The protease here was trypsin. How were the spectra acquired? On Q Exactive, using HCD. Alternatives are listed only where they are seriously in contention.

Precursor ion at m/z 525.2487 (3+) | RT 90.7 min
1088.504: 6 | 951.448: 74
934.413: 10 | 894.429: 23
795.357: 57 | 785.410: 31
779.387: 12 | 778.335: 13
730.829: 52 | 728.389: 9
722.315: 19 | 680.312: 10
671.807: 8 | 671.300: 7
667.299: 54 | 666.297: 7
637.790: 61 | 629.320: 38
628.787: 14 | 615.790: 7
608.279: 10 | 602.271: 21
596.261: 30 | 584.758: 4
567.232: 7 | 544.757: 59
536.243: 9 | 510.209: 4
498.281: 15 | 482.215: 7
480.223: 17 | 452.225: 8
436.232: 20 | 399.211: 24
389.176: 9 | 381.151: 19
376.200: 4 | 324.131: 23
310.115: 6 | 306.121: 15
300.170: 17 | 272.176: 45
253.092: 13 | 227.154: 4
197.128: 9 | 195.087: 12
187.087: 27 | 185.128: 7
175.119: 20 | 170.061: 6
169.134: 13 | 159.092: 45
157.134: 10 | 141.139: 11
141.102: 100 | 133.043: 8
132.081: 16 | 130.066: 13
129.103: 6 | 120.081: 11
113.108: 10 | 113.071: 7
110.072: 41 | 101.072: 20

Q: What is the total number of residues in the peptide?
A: Its length is 13 residues.

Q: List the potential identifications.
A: LWADHGVQAC[+57.0215]FNR
Estimated probability: 99%

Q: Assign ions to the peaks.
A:
175.119 → y_1
436.232 → y_3
596.261 → y_4
667.299 → y_5
795.357 → y_6
894.429 → y_7
951.448 → y_8
1088.504 → y_9
544.757 → y_9^2+
602.271 → y_10^2+
637.790 → y_11^2+
730.829 → y_12^2+
300.170 → b_2
680.312 → b_6
779.387 → b_7
778.335 → y_6-17
934.413 → y_8-17
536.243 → y_9-17^2+
628.787 → y_11-18^2+
722.315 → y_12-17^2+
272.176 → a_2
195.087 → int. HG
253.092 → int. DH
310.115 → int. DHG
324.131 → int. ADH
381.151 → int. ADHG
510.209 → int. WADH
101.072 → Imm-Q
110.072 → Imm-H
120.081 → Imm-F
133.043 → Imm-C(cam)
159.092 → Imm-W